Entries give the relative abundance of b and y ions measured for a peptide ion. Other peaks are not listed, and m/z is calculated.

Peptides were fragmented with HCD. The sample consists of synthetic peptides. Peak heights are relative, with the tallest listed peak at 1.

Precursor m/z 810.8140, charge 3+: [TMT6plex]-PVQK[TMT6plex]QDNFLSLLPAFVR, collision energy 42
[175.119] 0.70 "y1", [274.187] 0.09 "y2"
[327.223] 0.04 "b1", [421.256] 0.09 "y3"
[426.291] 0.30 "b2", [456.308] 0.14 "b4++"
[492.293] 0.07 "y4", [520.337] 0.14 "b5++"
[554.350] 0.20 "b3", [577.850] 1.00 "b6++"
[589.346] 0.70 "y5", [634.872] 0.62 "b7++"
[702.430] 0.20 "y6", [708.406] 0.44 "b8++"
[764.948] 0.29 "b9++", [808.464] 0.46 "b10++"
[815.514] 0.11 "y7", [865.006] 0.13 "b11++"
[902.546] 0.35 "y8", [921.548] 0.08 "b12++"
[939.046] 0.04 "y14++", [1003.075] 0.05 "y15++"
[1015.630] 0.19 "y9", [1052.609] 0.03 "y16++"
[1128.661] 0.04 "b16++", [1162.698] 0.09 "y10"
[1268.736] 0.02 "b7", [1276.741] 0.30 "y11"
[1391.768] 0.07 "y12", [1519.827] 0.05 "y13"

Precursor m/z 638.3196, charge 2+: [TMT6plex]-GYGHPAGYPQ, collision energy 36
[147.076] 0.24 "y1", [244.129] 1.00 "y2"
[287.192] 0.02 "b1", [371.198] 0.07 "b5++"
[406.716] 0.20 "b6++", [435.227] 0.45 "b7++"
[450.255] 0.04 "b2", [507.276] 0.18 "b3"
[516.759] 0.07 "b8++", [632.304] 0.03 "y6"
[644.335] 0.70 "b4", [741.388] 0.02 "b5"
[812.425] 0.07 "b6", [869.447] 0.16 "b7"
[1032.510] 0.09 "b8"

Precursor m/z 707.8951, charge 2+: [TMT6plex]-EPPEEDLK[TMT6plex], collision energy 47
[359.213] 1.00 "b1", [376.276] 0.73 "y1"
[456.266] 0.18 "b2", [480.266] 0.05 "y6++"
[489.360] 0.92 "y2", [528.792] 0.06 "y7++"
[604.387] 0.22 "y3", [733.429] 0.28 "y4"
[862.472] 0.20 "y5", [926.430] 0.07 "b6"
[959.525] 0.23 "y6", [1056.578] 0.15 "y7"

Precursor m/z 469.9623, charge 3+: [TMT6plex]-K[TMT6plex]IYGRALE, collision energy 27
[148.060] 0.93 "y1", [261.145] 0.43 "y2"
[294.218] 1.00 "b1++", [350.760] 0.64 "b2++"
[432.291] 0.43 "b3++", [545.304] 0.36 "y5"
[708.367] 0.39 "y6", [821.452] 0.46 "y7"

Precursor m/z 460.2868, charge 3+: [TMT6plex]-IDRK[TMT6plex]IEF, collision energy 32
[166.086] 1.00 "y1", [295.129] 0.12 "y2"
[307.695] 0.41 "b3++", [458.281] 0.76 "b2"
[461.290] 0.35 "y5++", [614.382] 0.24 "b3"
[765.471] 0.41 "y4"

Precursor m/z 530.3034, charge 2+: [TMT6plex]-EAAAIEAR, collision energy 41
[175.119] 0.72 "y1", [246.156] 1.00 "y2"
[359.213] 0.24 "b1", [375.199] 0.05 "y3"
[430.250] 0.23 "b2", [488.283] 0.02 "y4"
[501.287] 0.46 "b3", [559.320] 0.06 "y5"
[572.324] 0.97 "b4", [630.357] 0.09 "y6"
[685.408] 0.38 "b5", [701.394] 0.28 "y7"
[814.451] 0.26 "b6"

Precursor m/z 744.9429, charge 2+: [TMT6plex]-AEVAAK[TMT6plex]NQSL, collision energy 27
[301.207] 0.25 "b1", [430.250] 0.51 "b2"
[514.829] 0.29 "b6++", [529.318] 0.41 "b3"
[571.850] 0.25 "b7++", [600.355] 0.19 "b4"
[635.880] 1.00 "b8++", [671.393] 0.15 "b5"
[679.396] 0.72 "b9++", [818.493] 0.17 "y5"
[889.530] 0.28 "y6", [960.568] 0.31 "y7"
[1028.651] 0.08 "b6", [1059.636] 0.23 "y8"
[1188.679] 0.19 "y9"

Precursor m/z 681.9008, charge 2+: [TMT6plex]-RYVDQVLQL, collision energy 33
[132.102] 0.03 "y1", [260.160] 0.18 "y2"
[373.245] 0.06 "y3", [382.219] 0.49 "b4++"
[386.271] 0.04 "b1", [446.248] 0.37 "b5++"
[495.782] 0.63 "b6++", [549.335] 0.01 "b2"
[552.324] 0.86 "b7++", [600.372] 0.03 "y5"
[616.353] 1.00 "b8++", [648.403] 0.03 "b3"
[763.430] 0.25 "b4", [891.489] 0.10 "b5"
[990.557] 0.17 "b6", [1103.641] 0.22 "b7"
[1231.700] 0.02 "b8"